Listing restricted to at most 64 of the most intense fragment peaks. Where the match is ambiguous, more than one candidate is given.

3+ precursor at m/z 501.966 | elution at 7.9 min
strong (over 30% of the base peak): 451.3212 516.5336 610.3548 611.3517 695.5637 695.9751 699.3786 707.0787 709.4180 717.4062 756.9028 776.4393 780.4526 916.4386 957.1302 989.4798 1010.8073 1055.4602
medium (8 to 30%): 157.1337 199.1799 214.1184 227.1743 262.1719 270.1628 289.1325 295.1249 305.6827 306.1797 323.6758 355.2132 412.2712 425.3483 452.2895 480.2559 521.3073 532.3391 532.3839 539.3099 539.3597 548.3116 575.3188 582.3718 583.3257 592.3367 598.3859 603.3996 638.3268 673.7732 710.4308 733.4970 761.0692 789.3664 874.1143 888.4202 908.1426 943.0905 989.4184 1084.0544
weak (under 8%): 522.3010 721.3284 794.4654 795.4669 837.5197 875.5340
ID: [+304.2071]-FSAVALC[+57.0215]K[+304.2071] 99%
Calculated monoisotopic mass: 1502.8776 Da
Intensity explained: 29%
Backbone bonds with an ion: 7 of 7
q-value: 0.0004
Protein match: Ubiquitin carboxyl-terminal hydrolase isozyme L1 (UCHL1, P09936)
Location: 214-221
Protein's organism: Homo sapiens
Precursor neutral mass: 1502.876 Da
Marked peaks: y1 451.3212, y2 611.3517, y2(2+) 306.1797, y4 795.4669, b1 452.2895, b2 539.3099, b3 610.3548, b4 709.4180, b5 780.4526, b2-H2O 521.3073, b3-H2O 592.3367, b6-H2O 875.5340

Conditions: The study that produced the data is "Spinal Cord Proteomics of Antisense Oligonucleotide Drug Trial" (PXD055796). Sample organism: Homo sapiens. Sample details: run type: fraction series; material: spinal cord tissue; extract: high-pH reversed-phase peptide fraction; fraction: 55. The protease here was trypsin. MS2 spectra: HCD, acquired on Orbitrap Astral.